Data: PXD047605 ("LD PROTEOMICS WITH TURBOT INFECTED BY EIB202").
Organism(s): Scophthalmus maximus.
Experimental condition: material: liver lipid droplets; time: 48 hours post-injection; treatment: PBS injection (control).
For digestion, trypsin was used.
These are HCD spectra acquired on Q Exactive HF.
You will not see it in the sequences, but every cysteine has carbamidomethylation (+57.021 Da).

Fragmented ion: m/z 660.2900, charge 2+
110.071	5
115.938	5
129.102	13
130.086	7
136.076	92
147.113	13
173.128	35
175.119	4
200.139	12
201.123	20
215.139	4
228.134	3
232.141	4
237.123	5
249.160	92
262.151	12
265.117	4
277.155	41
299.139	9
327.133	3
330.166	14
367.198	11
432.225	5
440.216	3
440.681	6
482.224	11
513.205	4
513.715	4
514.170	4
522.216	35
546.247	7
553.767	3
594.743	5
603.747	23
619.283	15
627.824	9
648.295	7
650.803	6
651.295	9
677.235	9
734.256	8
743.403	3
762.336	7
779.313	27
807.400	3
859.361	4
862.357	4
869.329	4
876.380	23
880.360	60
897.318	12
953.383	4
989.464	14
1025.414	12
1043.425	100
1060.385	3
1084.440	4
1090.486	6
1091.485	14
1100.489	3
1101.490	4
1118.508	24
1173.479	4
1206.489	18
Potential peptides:
1) LYYTCHDGYK (almost certain, 99%)
Molecular formula: C60H82N14O18S
Precursor mass error: +0.2 ppm
Matched intensity: 66%
Cleavages seen: 8 of 9
Precursor neutral mass: 1318.565 Da
Peak annotations: immonium H (110.071) | y1-H2O (129.102) | y1-NH3 (130.086) | immonium Y (136.076) | y1 (147.113) | int. YT-CO (237.123) | a2 (249.160) | int. YT (265.117) | b2 (277.155) | int. YY-CO (299.139) | int. YY (327.133) | y3 (367.198) | b3 (440.216) | y7 2+ (440.681) | y4 (482.224) | int. TCHD (514.170) | y8 2+ (522.216) | y9-H2O 2+ (594.743) | y9 2+ (603.747) | y5 (619.283) | y6 (779.313) | y7-H2O (862.357) | y7 (880.360) | b7 (953.383) | y8-H2O (1025.414) | y8 (1043.425) | y9 (1206.489)